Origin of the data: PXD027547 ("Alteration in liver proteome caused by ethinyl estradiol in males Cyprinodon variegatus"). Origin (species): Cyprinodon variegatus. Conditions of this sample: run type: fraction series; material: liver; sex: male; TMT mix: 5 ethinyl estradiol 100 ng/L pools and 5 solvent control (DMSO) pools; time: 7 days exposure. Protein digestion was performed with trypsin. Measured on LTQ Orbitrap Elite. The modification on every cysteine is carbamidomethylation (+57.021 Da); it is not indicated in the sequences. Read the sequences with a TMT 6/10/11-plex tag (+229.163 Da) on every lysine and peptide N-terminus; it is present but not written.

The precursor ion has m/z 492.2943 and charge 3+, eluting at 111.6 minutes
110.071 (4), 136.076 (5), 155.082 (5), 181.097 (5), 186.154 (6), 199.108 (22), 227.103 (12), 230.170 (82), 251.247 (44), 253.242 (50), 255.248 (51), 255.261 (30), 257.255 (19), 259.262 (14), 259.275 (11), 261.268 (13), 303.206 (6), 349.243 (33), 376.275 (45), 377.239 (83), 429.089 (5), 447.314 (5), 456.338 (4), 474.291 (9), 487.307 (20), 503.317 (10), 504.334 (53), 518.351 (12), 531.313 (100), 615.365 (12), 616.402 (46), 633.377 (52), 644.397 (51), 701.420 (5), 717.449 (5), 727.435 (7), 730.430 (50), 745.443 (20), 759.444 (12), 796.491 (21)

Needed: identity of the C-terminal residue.
K = lysine.

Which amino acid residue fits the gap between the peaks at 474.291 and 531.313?
Observed difference: 57.022. Matching residue: glycine (G). Residue mass: 57.021.

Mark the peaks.
y1: 376.275
y2: 504.334
y3: 633.377
y4: 730.430
b1: 377.239
b2: 474.291
b3: 531.313
b4: 644.397
b5: 745.443
y2-NH3: 487.307
y3-H2O: 615.365
b5-H2O: 727.435
a1: 349.243
a3: 503.317
a4: 616.402
a5: 717.449
int. PG: 155.082
int. TP-H2O: 181.097
int. TP: 199.108
int. PE: 227.103
intact tag: 230.170

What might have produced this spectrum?
FPGLTPEQK, probability 99%